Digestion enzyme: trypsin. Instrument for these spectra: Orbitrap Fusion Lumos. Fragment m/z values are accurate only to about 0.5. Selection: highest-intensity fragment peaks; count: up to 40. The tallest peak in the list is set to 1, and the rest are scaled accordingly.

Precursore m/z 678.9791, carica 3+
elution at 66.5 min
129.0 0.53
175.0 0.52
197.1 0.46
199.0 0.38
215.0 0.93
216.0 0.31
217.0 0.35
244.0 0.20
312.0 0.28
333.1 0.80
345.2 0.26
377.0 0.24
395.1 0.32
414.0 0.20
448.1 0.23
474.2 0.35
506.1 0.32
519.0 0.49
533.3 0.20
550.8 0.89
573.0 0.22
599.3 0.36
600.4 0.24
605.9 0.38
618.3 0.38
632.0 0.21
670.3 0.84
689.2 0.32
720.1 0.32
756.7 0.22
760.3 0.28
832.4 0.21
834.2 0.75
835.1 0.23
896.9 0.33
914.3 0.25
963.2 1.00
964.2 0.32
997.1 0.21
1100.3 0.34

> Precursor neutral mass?
2033.915 Da, i.e. (m/z − 1.00728) × 3.

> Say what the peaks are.
| m/z | ion |
|---|---|
| 175.0 | y1 +R |
| 333.1 | y3 +GT |
| 448.1 | y4 +D |
| 519.0 | y5 +A |
| 618.3 | y6 +V |
| 689.2 | y7 +A |
| 345.2 | y7^2+ |
| 760.3 | y8 +A |
| 632.0 | y12^2+ |
| 896.9 | y17^2+ |
| 312.0 | b3-H2O |
| 215.0 | a2 |

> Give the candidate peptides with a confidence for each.
ELSESQVHM[+15.9949]M[+15.9949]AAAVADGTR
Estimated probability: 99%
Other possibilities: none

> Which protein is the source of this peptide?
A-kinase anchor protein 12 (AKAP12, Q02952), residues 883 to 901.

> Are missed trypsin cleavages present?
Zero.